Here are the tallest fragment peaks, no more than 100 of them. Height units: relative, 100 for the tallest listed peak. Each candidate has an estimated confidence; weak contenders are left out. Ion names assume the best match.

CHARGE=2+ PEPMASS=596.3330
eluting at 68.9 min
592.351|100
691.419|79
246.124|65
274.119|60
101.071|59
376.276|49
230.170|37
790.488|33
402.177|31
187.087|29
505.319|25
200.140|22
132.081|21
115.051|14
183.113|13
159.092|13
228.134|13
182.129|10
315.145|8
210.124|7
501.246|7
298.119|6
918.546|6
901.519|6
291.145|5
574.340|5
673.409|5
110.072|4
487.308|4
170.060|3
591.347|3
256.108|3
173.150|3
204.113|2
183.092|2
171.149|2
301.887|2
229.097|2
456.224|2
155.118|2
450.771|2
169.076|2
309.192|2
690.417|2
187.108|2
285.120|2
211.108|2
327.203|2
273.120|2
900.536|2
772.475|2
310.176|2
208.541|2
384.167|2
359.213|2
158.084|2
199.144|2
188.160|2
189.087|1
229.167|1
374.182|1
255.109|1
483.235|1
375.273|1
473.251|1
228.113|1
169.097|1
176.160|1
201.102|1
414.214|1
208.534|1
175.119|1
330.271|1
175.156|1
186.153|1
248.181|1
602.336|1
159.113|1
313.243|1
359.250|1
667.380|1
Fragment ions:
| m/z | ion |
|---|---|
| 376.28 | y1 +K(+229.16) |
| 505.32 | y2 +E |
| 592.35 | y3 +S |
| 691.42 | y4 +V |
| 790.49 | y5 +V |
| 918.55 | y6 +Q |
| 274.12 | b2 +SW |
| 402.18 | b3 +Q |
| 501.25 | b4 +V |
| 359.25 | y1-NH3 |
| 487.31 | y2-H2O |
| 574.34 | y3-H2O |
| 673.41 | y4-H2O |
| 772.48 | y5-H2O |
| 900.54 | y6-H2O |
| 901.52 | y6-NH3 |
| 450.77 | y6-H2O++ |
| 256.11 | b2-H2O |
| 384.17 | b3-H2O |
| 483.24 | b4-H2O |
| 246.12 | a2 |
| 374.18 | a3 |
| 473.25 | a4 |
| 159.11 | internal VS-CO |
| 169.10 | internal VS-H2O |
| 171.15 | internal VV-CO |
| 187.11 | internal VS |
| 199.14 | internal VV |
| 200.14 | internal QV-CO |
| 228.13 | internal QV |
| 315.15 | internal WQ |
| 327.20 | internal QVV |
| 414.21 | internal WQV |
| 101.07 | imm Q |
| 159.09 | imm W |
| 230.17 | tag ion |
Top candidate: SWQVVSEK(+229.16) (confidence 99%)
Modifications: a TMT 6/10/11-plex tag on K8; Calculated monoisotopic mass: 1190.6498 Da; Bonds covered: 6 of 7; Protein's organism: Mus musculus; Order taken from the database: S1-W2

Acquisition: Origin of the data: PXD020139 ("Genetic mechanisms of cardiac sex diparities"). The material is from Mus musculus. Recorded for this sample: material: heart; mixed conditions: sexes and strains or genotypes in one TMT set; fraction: 3. Peptides were generated by digestion with trypsin. Spectra were acquired by HCD fragmentation; the instrument was Q Exactive HF.